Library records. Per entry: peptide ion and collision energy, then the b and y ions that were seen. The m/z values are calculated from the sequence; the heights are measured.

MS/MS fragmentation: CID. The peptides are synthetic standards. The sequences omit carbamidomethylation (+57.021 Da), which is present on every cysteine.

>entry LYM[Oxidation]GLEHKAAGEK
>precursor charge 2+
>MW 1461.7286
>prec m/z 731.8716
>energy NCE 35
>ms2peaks
(277.155 19) [b2+]
(333.177 1) [y3+]
(424.190 15) [b3+]
(520.280 9) [y10++]
(565.787 3) [b10++]
(594.296 100) [b5+]
(603.346 2) [y6+]
(658.819 2) [b12++]
(675.330 26) [y12++]
(723.338 11) [b6+]
(1039.553 58) [y10+]
(1186.589 39) [y11+]
(1187.588 21) [b11+]
(1316.630 5) [b12+]

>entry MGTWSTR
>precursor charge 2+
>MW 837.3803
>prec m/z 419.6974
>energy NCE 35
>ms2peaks
(175.119 12) [y1+]
(189.069 21) [b2+]
(276.167 17) [y2+]
(290.117 29) [b3+]
(325.666 29) [y5++]
(363.199 59) [y3+]
(476.196 9) [b4+]
(549.278 69) [y4+]
(563.228 5) [b5+]
(650.326 55) [y5+]
(664.276 2) [b6+]
(707.347 100) [y6+]

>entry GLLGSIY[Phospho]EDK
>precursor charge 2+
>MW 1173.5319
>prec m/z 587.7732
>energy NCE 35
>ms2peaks
(171.113 2) [b2+]
(262.140 4) [y2+]
(284.197 16) [b3+]
(341.218 7) [b4+]
(391.182 4) [y3+]
(417.668 2) [y6++]
(428.250 7) [b5+]
(502.720 100) [y8++]
(541.334 10) [b6+]
(559.262 5) [y9++]
(634.212 32) [y4+]
(747.296 18) [y5+]
(784.364 4) [b7+]
(834.328 25) [y6+]
(891.350 78) [y7+]
(913.407 5) [b8+]
(1004.434 14) [y8+]
(1028.434 5) [b9+]

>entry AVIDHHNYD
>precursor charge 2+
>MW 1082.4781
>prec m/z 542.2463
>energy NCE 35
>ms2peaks
(171.113 6) [b2+]
(268.645 2) [b5++]
(274.609 2) [y4++]
(284.197 6) [b3+]
(297.108 12) [y2+]
(337.174 2) [b6++]
(343.138 6) [y5++]
(394.196 39) [b7++]
(399.224 8) [b4+]
(400.652 6) [y6++]
(411.151 9) [y3+]
(457.194 62) [y7++]
(475.728 100) [b8++]
(506.728 25) [y8++]
(536.283 9) [b5+]
(548.210 6) [y4+]
(673.342 20) [b6+]
(685.269 22) [y5+]
(787.385 18) [b7+]
(800.296 25) [y6+]
(913.380 31) [y7+]

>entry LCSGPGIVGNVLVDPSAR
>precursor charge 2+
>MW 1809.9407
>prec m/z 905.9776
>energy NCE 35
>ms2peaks
(333.188 6) [y3+]
(430.241 100) [y4+]
(485.769 6) [y9++]
(514.280 6) [y10++]
(515.228 3) [b5+]
(545.268 51) [y5+]
(563.814 2) [y11++]
(572.250 5) [b6+]
(644.336 19) [y6+]
(685.334 14) [b7+]
(697.394 19) [y14++]
(725.904 30) [y15++]
(757.420 40) [y7+]
(769.420 21) [y16++]
(784.402 19) [b8+]
(841.424 6) [b9+]
(849.436 6) [y17++]
(856.489 14) [y8+]
(955.467 3) [b10+]
(970.532 10) [y9+]
(1027.553 75) [y10+]
(1054.535 16) [b11+]
(1126.621 65) [y11+]
(1167.619 11) [b12+]
(1239.706 5) [y12+]
(1266.688 33) [b13+]
(1296.727 3) [y13+]
(1381.714 35) [b14+]
(1393.780 10) [y14+]
(1450.801 3) [y15+]
(1478.767 5) [b15+]
(1537.833 5) [y16+]
(1636.836 5) [b17+]

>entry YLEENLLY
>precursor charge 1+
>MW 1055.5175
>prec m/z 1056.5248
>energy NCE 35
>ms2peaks
(406.197 1) [b3+]
(535.240 2) [b4+]
(649.283 9) [b5+]
(762.367 56) [b6+]
(875.451 100) [b7+]

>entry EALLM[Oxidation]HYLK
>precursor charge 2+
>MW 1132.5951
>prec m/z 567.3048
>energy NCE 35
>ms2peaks
(201.087 14) [b2+]
(260.197 13) [y2+]
(314.171 19) [b3+]
(354.181 2) [y5++]
(356.178 1) [b6++]
(410.723 20) [y6++]
(423.260 27) [y3+]
(427.255 6) [b4+]
(437.710 3) [b7++]
(467.265 100) [y7++]
(494.252 7) [b8++]
(502.784 57) [y8++]
(560.319 59) [y4+]
(574.291 1) [b5+]
(707.354 72) [y5+]
(711.349 10) [b6+]
(820.439 69) [y6+]
(874.413 19) [b7+]
(933.523 22) [y7+]
(987.497 39) [b8+]
(1004.560 12) [y8+]